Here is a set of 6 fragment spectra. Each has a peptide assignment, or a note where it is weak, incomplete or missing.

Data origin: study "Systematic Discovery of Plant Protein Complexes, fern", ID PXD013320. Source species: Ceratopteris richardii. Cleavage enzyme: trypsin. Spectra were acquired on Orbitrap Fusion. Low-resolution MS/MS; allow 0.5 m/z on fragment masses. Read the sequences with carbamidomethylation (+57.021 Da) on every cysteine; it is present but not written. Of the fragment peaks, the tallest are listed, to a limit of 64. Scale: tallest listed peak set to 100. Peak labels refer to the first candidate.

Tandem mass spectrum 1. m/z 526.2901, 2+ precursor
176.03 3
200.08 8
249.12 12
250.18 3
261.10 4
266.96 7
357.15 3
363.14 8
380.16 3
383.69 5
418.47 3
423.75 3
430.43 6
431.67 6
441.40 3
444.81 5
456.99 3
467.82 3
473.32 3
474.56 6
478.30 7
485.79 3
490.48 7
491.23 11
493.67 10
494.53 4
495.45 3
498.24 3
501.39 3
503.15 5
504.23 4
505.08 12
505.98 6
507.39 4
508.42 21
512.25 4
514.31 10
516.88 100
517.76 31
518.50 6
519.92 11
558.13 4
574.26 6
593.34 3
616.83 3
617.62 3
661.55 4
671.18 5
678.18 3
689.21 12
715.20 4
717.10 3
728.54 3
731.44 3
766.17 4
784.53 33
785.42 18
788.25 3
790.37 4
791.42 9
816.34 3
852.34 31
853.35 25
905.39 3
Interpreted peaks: 784.53 y7+; 266.96 b2+ +EH; 249.12 b2-H2O+; 516.88 p-H2O++; 785.42 y7+ isotope
Top candidate: EHPAIIQSR selected as M+1 [65%]

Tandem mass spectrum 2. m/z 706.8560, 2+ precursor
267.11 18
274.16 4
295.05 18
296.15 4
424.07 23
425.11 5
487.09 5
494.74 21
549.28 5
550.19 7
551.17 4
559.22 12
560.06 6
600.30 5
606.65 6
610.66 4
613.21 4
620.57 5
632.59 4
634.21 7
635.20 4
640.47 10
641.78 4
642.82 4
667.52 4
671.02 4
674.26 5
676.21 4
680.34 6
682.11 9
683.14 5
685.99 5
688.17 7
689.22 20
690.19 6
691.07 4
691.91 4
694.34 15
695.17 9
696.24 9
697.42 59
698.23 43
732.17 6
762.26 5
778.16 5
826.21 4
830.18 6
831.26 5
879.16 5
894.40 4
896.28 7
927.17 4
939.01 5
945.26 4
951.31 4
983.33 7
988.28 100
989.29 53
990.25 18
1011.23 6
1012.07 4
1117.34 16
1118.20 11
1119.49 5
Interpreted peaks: 274.16 y2+ +VR; 487.09 y4+ +NV; 634.21 y5+ +F; 762.26 y6+ +Q; 988.28 y8+ +PE; 494.74 y8++; 1117.34 y9+ +E; 559.22 y9++; 295.05 b2+ +FF; 424.07 b3+ +E; 778.16 b6+ +PEQ; 267.11 a2+; 697.42 p-H2O++; 425.11 b3+ isotope; 989.29 y8+ isotope; 1118.20 y9+ isotope
Top candidate: FFEPEQFNVVR selected as M+1 [99%]
Backbone bonds with an ion: 6 of 10 | Organism: Ceratopteris richardii

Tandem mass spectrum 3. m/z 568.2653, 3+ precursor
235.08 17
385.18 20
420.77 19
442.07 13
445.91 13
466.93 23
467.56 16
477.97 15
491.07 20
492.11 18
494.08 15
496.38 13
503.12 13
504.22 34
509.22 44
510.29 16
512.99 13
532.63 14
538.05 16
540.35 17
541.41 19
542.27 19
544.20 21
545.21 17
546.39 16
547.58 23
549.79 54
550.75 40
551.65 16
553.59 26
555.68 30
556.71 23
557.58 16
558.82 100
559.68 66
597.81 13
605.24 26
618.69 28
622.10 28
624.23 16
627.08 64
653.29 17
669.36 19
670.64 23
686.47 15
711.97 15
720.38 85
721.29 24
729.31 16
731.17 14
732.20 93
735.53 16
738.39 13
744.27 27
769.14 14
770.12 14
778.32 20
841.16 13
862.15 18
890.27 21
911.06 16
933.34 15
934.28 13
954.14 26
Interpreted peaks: 494.08 y4+; 622.10 y5+ +Q; 420.77 y7++ +AF; 720.38 y12++; 933.34 b8+; 467.56 b8++; 669.36 b11++ +FQE; 778.32 b13++ +AM[Oxidation]; 235.08 a2+
Top candidate: DFVKDEQAFQEAM[Oxidation]K selected as M+1 [99%]
Backbone bonds with an ion: 7 of 13

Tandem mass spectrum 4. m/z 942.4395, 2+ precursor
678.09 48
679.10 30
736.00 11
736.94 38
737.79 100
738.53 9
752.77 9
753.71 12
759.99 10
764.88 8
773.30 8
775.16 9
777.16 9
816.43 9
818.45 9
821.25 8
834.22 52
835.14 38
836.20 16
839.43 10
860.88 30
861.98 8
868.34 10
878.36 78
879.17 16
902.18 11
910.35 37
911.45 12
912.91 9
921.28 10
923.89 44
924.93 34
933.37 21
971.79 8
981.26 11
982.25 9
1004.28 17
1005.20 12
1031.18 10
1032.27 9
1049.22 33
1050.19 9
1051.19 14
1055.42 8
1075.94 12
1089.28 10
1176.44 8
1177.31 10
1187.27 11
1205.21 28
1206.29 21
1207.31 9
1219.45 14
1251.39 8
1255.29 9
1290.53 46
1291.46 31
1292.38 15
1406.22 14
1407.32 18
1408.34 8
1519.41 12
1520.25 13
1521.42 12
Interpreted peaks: 678.09 y5+; 777.16 y6+ +V; 834.22 y7+ +G; 1004.28 y9+ +AV; 1176.44 y11+ +GD; 1406.22 y13+ +DD; 1519.41 y14+ +L; 1049.22 b10+; 1205.21 b12+ +GV; 1031.18 b10-H2O+; 1187.27 b12-H2O+; 1005.20 y9+ isotope; 1050.19 b10+ isotope; 1206.29 b12+ isotope
Top candidate: SYILDDGDAVGVWESEK selected as M+1 [99%]
Backbone bonds with an ion: 7 of 16 | Organism: Ceratopteris richardii

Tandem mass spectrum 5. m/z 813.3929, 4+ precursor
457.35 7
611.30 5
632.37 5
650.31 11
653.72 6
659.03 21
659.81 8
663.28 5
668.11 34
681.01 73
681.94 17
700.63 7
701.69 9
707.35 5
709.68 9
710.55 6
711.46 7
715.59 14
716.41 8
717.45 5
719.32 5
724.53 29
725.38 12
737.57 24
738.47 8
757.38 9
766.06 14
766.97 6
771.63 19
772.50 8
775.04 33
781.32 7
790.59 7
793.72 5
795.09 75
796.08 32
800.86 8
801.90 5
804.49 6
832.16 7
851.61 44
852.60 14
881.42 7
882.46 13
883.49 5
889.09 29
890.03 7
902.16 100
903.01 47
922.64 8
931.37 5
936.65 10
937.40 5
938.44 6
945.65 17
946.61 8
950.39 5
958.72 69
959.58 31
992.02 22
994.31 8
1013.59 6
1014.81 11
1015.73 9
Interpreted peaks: 882.46 y7+; 1013.59 y8+ +M; 681.01 y11++ +PSY; 737.57 y12++ +I; 795.09 y13++ +D; 851.61 y14++ +L; 902.16 y15++ +T; 958.72 y16++ +I; 771.63 y19+++ +PWL; 881.42 b9+; 938.44 b10+ +G; 668.11 b13++ +PWL; 724.53 b14++ +I; 775.04 b15++ +T; 889.09 b17++ +LD; 945.65 b18++ +I; 994.31 b19++ +P; 936.65 b18-H2O++; 883.49 y7+ isotope
Top candidate: GHEGANAEDGPWLITLDIPSYMPVM[Oxidation]QHVR selected as M+1 [80%] / GHEGANAEDGPWLITLDIPSYM[Oxidation]PVMQHVR selected as M+1 [5%]
These differ only in where the modification sits.
Organism: Ceratopteris richardii

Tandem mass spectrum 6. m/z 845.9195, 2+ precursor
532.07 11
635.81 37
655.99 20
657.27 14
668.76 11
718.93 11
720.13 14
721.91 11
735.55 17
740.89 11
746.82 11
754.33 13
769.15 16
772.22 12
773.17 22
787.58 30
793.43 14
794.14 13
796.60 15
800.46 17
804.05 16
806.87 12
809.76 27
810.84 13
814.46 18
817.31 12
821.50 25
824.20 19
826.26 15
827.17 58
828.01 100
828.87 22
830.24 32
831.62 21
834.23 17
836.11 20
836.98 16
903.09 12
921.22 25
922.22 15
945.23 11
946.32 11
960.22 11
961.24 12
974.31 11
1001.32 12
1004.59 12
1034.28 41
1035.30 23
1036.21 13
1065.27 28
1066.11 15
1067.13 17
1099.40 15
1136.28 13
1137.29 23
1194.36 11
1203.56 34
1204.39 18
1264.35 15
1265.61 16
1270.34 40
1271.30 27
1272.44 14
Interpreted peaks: no ion series assigned
Top candidate: none found